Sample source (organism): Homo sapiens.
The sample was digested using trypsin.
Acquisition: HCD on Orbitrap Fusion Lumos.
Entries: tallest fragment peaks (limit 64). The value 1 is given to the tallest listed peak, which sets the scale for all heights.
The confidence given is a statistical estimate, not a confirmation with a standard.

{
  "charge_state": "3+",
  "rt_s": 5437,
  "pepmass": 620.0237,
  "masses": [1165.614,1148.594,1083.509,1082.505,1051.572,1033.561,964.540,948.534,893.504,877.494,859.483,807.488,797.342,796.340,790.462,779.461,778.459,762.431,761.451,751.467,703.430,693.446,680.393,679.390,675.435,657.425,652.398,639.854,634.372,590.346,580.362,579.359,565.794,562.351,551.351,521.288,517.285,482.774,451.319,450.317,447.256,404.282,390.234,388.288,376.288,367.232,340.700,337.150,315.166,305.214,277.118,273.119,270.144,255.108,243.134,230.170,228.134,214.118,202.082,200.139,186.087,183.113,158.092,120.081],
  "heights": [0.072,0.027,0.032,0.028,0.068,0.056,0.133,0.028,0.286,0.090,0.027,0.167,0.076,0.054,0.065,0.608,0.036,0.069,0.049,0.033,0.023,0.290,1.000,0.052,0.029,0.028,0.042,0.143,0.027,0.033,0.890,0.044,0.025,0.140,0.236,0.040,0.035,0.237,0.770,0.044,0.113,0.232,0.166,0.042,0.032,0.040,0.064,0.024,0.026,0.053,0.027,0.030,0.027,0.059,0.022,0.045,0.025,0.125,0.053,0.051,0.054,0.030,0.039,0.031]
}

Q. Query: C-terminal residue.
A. The residue is lysine (K).

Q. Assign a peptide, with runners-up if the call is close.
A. {"(+304.21)-VFEVNASNLEK(+304.21)": "99%"}

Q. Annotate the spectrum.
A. y1 +K(+304.21) = 451.319, y2 +E = 580.362, y3 +L = 693.446, y4 +N = 807.488, b1 +(+304.21)-V = 404.282, b2 +F = 551.351, b3 +E = 680.393, b4 +V = 779.461, b5 +N = 893.504, b6 +A = 964.540, b7 +S = 1051.572, b8 +N = 1165.614, y2-H2O = 562.351, y3-H2O = 675.435, y4-NH3 = 790.462, y5-NH3 = 877.494, y6-NH3 = 948.534, b4-H2O = 761.451, b7-H2O = 1033.561, b8-NH3 = 1148.594, a1 = 376.288, a3 = 652.398, a4 = 751.467, int(NA-CO) = 158.092, int(NA) = 186.087, int(NL-CO) = 200.139, int(SN) = 202.082, int(VN) = 214.118, int(NL) = 228.134, int(LE) = 243.134, int(NAS-H2O) = 255.108, int(NAS) = 273.119, int(FE) = 277.118, int(SNL) = 315.166, immonium F = 120.081, cleaved tag = 305.214

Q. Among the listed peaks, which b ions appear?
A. b1, b2, b3, b4, b5, b6, b7 and b8.

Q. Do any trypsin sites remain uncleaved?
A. None were missed.